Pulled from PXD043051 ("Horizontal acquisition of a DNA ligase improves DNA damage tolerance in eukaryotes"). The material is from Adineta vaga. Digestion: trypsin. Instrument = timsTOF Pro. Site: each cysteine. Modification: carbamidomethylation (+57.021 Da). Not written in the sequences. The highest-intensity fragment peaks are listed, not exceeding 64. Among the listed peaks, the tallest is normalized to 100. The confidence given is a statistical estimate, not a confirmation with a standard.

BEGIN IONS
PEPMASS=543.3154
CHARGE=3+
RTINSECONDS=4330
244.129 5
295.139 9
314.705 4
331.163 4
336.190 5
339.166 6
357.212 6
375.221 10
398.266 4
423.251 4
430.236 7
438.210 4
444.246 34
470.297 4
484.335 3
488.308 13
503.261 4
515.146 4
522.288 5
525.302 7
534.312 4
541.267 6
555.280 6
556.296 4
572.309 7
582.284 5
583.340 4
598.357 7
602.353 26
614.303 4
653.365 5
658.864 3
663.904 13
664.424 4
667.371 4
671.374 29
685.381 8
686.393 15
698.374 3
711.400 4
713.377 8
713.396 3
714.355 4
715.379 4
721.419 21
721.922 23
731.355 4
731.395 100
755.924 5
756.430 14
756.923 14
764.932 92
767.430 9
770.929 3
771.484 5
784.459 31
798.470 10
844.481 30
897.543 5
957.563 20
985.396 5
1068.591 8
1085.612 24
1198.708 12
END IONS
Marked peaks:
| m/z | ion |
|---|---|
| 731.395 | y6+ |
| 764.932 | y13++ |
| 444.246 | int(SDKI) |
| 784.459 | b7+ |
| 844.481 | y7+ |
| 671.374 | b6+ |
| 602.353 | y5+ |
| 721.922 | y12++ isotope |
| 721.419 | y12++ |
| 957.563 | y8+ |
| 488.308 | y4+ |
| 663.904 | y11++ |
| 1198.708 | y10+ |
| 375.221 | y3+ |
| 767.430 | b7-NH3+ |
| 1068.591 | y9-NH3+ |
| 525.302 | b5-H2O+ |
| 430.236 | b4+ |
| 357.212 | y3-H2O+ |
| 244.129 | y2-H2O+ |
| 897.543 | b8+ |
| 653.365 | b6-H2O+ |
| 336.190 | b6++ |
| 755.924 | y13-H2O++ |
| 534.312 | y9-H2O++ |
| 331.163 | int(SDK) |
| 470.297 | y4-H2O+ |
Candidates, best first: {"VSDKIQLIENLLDK": "99%"}
Calculated mass: 1626.9192 Da; Share of listed intensity explained: 70%; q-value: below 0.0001; Neutral mass: 1626.924 Da